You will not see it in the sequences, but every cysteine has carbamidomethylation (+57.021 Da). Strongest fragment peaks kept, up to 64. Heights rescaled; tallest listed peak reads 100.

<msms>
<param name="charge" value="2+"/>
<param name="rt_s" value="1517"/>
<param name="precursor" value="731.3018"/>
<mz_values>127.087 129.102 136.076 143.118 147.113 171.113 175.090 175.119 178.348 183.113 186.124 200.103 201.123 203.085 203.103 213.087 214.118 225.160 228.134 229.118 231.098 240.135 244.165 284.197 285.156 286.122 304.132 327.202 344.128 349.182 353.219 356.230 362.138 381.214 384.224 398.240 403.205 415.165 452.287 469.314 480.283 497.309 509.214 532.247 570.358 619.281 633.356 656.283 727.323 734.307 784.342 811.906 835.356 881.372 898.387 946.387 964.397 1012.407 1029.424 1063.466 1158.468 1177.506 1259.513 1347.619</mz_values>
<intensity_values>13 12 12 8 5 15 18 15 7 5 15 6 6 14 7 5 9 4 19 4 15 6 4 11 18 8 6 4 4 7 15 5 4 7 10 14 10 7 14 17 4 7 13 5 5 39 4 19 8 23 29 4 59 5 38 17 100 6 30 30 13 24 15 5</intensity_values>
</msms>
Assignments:
a_2 175.090
y_1 175.119
b_2 203.085
b_3-H2O 286.122
b_3 304.132
internal MTE-H2O 344.128
y_3 349.182
internal MTE 362.138
b_4-H2O 415.165
y_4 509.214
y_5 656.283
y_6 727.323
y_7 784.342
y_8 898.387
y_9-NH3 1012.407
y_9 1029.424
y_10 1158.468
y_11 1259.513
Candidates:
* AMTEMNGAFCSSR [0.99]
Modified residues: only the fixed ones
Chemical formula: C57H92N18O21S3
Precursor mass error: +3.0 ppm
Bond coverage: 10 of 12
Order taken from the database: A1-M2
Another precursor seems to contribute: LGLNVETDSENNR [z=2] - b_2 171.113, b_3 284.197, b_4 398.240, y_3 403.205, b_5 497.309, y_4 532.247, y_5 619.281, y_6 734.307, y_7 835.356, y_8 964.397, y_9 1063.466, y_10 1177.506, y_12 1347.619

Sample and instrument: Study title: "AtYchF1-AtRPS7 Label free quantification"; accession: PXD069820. This sample is of Arabidopsis thaliana origin. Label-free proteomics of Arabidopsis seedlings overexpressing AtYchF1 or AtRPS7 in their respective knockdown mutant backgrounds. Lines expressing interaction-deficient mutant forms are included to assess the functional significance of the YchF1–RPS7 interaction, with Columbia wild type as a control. Recorded for this sample: material: whole seedlings; time: 11 days old. Digested with trypsin. MS instrument: Orbitrap Fusion Lumos | fragmentation: HCD.